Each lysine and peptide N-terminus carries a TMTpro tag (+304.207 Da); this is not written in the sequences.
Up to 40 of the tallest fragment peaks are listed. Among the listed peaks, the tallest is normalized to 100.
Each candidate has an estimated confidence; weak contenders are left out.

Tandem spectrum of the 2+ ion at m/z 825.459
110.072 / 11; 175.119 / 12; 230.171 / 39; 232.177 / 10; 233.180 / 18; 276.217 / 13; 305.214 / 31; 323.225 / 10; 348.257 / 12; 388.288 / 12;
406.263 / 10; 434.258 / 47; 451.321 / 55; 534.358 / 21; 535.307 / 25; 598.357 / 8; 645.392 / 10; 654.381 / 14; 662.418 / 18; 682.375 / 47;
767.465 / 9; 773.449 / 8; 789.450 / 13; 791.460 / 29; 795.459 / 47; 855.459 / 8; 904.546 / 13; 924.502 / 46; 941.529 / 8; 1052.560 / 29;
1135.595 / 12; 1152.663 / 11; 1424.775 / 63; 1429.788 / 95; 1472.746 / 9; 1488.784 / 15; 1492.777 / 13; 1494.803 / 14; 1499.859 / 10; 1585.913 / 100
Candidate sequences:
#1 ETFIEQM[+15.9949]K (high)
Modified residues: oxidation on M7; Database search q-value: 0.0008; Order not shown by the fragments: none
Interpreted peaks:
* 451.321 = y1
* 682.375 = b3
* 795.459 = b4
* 434.258 = b1
* 924.502 = b5
* 305.214 = whole tag
* 791.460 = y4-CH4SO
* 1052.560 = b6
* 535.307 = b2
* 534.358 = y2-CH4SO
* 662.418 = y3-CH4SO
* 654.381 = a3
* 904.546 = y5-CH4SO
* 1135.595 = b7-CH4SO
* 1152.663 = y7-CH4SO
* 406.263 = a1
* 767.465 = a4
* 855.459 = y4
* 598.357 = y2

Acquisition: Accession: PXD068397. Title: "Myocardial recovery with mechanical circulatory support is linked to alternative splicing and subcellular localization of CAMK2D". The analysed material came from Homo sapiens. For digestion, trypsin was used. Data acquired on Q Exactive HF-X. Charge deconvolution was applied to those fragments whose charge was readable.